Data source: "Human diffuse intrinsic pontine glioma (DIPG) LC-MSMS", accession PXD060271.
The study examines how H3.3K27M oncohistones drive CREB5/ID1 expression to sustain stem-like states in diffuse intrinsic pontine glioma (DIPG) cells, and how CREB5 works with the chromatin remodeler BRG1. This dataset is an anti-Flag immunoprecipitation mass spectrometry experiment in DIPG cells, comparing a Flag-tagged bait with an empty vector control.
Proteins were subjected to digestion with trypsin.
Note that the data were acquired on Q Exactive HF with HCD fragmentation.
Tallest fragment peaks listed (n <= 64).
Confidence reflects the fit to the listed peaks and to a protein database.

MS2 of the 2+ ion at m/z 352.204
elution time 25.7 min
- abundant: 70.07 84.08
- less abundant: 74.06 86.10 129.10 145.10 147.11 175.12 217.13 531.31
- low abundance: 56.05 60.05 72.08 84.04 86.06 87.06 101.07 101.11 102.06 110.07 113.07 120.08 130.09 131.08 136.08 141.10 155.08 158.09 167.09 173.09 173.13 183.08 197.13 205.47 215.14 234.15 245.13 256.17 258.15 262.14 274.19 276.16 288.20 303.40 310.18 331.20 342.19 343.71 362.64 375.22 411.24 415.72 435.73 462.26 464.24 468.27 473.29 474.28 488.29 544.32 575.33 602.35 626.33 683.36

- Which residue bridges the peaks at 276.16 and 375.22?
  The gap amounts to 99.06; the matching residue is valine (V) at residue mass 99.07.

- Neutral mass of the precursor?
  702.393 Da, found by subtracting 1.00728 from the m/z and multiplying the difference by 2.

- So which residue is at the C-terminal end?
  Lysine, symbol K.

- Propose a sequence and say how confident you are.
  TAGVVEK
Assignment confidence: 99%

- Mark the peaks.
  147.11 is y1, 276.16 is y2, 375.22 is y3, 531.31 is y5, 602.35 is y6, 173.09 is b2, 129.10 is y1-H2O, 130.09 is y1-NH3, 258.15 is y2-H2O, 155.08 is b2-H2O, 74.06 is a1, 145.10 is a2, 256.17 is int GVV, 72.08 is immonium V, 84.04 is immonium E-H2O, 84.08 is immonium K-NH3, 101.11 is immonium K, 102.06 is immonium E